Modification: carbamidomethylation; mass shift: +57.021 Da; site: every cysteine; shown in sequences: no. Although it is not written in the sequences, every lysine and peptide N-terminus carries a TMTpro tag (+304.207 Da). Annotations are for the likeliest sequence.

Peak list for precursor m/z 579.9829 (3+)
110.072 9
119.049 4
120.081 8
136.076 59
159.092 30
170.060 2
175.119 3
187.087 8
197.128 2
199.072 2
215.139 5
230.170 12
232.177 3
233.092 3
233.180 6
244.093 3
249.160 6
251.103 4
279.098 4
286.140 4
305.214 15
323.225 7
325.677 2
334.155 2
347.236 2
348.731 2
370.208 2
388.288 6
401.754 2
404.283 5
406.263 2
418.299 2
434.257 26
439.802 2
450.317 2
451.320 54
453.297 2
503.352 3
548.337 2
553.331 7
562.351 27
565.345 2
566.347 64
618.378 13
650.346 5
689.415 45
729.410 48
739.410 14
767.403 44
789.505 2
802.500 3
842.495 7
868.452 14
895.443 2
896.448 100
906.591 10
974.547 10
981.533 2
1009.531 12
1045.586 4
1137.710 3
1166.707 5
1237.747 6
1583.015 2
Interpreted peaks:
- 451.320: y1
- 566.347: y2
- 729.410: y3
- 842.495: y4
- 434.257: b1
- 767.403: b3
- 896.448: b4
- 1009.531: b5
- 548.337: y2-H2O
- 406.263: a1
- 553.331: a2
- 739.410: a3
- 868.452: a4
- 981.533: a5
- 251.103: internal-YD-CO
- 279.098: internal-YD
- 334.155: internal-FW
- 120.081: immonium F
- 136.076: immonium Y
- 159.092: immonium W
- 305.214: tag ion
Top hit: EFWEIYDK (0.99)
Formula: C71[13C]14H122N12[15N]4O22
Calculated monoisotopic mass: 1736.9271 Da
Precursor mass error: -0.1 ppm
Cleavages seen: 6 of 7
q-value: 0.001
Source protein: Annexin (ANXA6, A0A9F2NVL4)
Observed mass: 1736.927 Da

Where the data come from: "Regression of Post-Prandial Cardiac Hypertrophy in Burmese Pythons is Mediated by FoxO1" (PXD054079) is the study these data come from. The sample was obtained from Python bivittatus. Conditions of this sample: material: heart ventricle tissue; mixed: pooled feeding timepoints (TMT multiplex). Digestion: trypsin. Acquired on Q Exactive HF-X. Processing: isotope clusters collapsed and converted to charge 1; other peaks left as measured.